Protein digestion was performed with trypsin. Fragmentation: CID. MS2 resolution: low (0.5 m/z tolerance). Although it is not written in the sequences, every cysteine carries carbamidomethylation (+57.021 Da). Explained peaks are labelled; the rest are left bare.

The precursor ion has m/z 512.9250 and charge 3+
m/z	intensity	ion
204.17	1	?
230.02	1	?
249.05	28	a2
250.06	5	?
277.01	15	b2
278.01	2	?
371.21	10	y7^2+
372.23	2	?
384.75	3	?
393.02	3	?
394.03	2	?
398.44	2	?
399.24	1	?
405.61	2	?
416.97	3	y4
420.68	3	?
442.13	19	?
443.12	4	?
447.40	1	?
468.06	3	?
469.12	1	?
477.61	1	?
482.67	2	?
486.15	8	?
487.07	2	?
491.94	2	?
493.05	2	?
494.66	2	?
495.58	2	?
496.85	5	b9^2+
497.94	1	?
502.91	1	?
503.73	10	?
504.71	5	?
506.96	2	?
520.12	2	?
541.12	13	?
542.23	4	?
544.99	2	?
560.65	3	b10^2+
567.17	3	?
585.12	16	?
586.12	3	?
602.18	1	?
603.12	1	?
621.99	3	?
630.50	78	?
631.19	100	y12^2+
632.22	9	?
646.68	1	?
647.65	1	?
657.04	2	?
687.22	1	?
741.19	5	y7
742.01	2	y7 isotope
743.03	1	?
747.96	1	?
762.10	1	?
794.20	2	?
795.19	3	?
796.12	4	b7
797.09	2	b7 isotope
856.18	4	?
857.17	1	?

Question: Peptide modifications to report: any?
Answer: None to report.

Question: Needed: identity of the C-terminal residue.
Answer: H = histidine.

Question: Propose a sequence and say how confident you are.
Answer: YIGPEHVPVQFGGH, 99%

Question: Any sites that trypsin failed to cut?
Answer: Zero missed sites.

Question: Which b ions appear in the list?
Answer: b2, b7, b9 and b10.

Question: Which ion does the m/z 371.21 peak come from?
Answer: m/z 371.21 corresponds to y7^2+, i.e. the last 7 residues (PVQFGGH), charge 2+.

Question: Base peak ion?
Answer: m/z 631.19 is labelled y12^2+, which refers to the last 12 residues (GPEHVPVQFGGH), charge 2+.